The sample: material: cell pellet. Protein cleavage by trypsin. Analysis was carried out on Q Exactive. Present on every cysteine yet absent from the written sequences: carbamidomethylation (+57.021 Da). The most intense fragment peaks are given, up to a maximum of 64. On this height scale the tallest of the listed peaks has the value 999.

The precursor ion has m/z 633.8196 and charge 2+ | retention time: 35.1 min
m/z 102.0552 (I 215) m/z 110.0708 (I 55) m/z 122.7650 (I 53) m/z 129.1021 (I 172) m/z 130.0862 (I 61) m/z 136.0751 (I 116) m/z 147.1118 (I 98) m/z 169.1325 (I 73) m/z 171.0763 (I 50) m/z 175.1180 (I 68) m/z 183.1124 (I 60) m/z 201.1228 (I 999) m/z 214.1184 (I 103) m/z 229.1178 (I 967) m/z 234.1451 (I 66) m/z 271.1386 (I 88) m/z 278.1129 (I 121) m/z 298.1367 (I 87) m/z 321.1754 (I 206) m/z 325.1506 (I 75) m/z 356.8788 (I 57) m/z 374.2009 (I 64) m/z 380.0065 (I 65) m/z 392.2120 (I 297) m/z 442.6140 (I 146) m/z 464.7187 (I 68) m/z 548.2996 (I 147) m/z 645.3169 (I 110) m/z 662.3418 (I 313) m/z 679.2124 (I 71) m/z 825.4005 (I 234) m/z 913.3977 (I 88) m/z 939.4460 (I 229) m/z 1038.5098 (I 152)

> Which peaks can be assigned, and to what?
147.1118 [y1], 234.1451 [y2], 321.1754 [y3], 392.2120 [y4], 548.2996 [y6], 662.3418 [y7], 825.4005 [y8], 939.4460 [y9], 1038.5098 [y10], 229.1178 [b2], 129.1021 [y1-H2O], 130.0862 [y1-NH3], 374.2009 [y4-H2O], 645.3169 [y7-NH3], 201.1228 [a2], 214.1184 [internal-VN], 271.1386 [internal-NGV], 278.1129 [internal-NY], 102.0552 [imm. E], 136.0751 [imm. Y]

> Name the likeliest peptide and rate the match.
VEVNYNGVASSK
Confidence: secure

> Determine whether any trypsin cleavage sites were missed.
Zero missed sites.

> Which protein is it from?
Uncharacterized protein (HMPREF9195_01374, A0AA87TEP2, Treponema medium), residues 221 to 232.

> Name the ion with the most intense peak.
Ion a2 is the peak at m/z 201.1228: the first 2 residues (VE), charge 1+, minus CO.

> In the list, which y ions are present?
y1, y2, y3, y4, y6, y7, y8, y9 and y10.